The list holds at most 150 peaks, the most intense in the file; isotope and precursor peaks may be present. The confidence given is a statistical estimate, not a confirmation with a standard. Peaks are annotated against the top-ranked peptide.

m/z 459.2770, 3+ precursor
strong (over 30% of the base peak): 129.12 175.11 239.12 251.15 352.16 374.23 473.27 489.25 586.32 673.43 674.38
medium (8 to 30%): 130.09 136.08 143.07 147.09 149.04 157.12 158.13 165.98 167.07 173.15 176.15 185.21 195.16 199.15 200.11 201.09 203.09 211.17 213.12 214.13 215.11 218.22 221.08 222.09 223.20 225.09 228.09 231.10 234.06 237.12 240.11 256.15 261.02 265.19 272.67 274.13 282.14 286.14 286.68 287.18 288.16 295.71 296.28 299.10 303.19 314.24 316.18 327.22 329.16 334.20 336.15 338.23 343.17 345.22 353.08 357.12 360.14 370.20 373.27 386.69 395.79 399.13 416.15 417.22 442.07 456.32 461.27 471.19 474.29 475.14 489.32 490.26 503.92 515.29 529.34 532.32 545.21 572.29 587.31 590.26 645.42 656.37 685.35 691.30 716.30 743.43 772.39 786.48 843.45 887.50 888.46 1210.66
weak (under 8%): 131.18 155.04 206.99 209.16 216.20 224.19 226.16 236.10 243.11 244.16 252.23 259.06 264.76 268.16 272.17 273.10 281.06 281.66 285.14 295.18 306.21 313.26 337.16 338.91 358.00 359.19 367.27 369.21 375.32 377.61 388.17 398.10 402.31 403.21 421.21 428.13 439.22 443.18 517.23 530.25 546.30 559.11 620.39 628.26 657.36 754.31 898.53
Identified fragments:
m/z 175.11: y1 +R
m/z 303.19: y2 +K
m/z 374.23: y3 +A
m/z 473.27: y4 +V
m/z 586.32: y5 +L
m/z 673.43: y6 +S
m/z 786.48: y7 +L
m/z 887.50: y8 +T
m/z 239.12: b2 +TH
m/z 489.25: b4 +LH
m/z 590.26: b5 +T
m/z 295.71: b5(2+)
m/z 395.79: b7(2+) +LS
m/z 157.12: y1-H2O
m/z 285.14: y2-H2O
m/z 286.14: y2-NH3
m/z 456.32: y4-NH3
m/z 221.08: b2-H2O
m/z 334.20: b3-H2O
m/z 471.19: b4-H2O
m/z 572.29: b5-H2O
m/z 685.35: b6-H2O
m/z 772.39: b7-H2O
m/z 352.16: b3 or b6(2+)
m/z 375.32: y3 M+1
m/z 474.29: y4 M+1
m/z 587.31: y5 M+1
m/z 674.38: y6 M+1
m/z 888.46: y8 M+1
Proposed peptide: THLHTLSLVAKR, very strong, 99%
Mods: none
Chemical formula: C61H106N20O16
Theoretical neutral mass: 1374.8096 Da
Precursor error: -0.3 ppm
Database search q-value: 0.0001

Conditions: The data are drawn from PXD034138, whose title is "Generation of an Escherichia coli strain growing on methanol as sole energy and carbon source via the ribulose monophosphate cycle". The sample is from Escherichia coli. The digestion used trypsin. Acquisition was done on Orbitrap Fusion Lumos. MS2 resolution: low (0.5 m/z tolerance).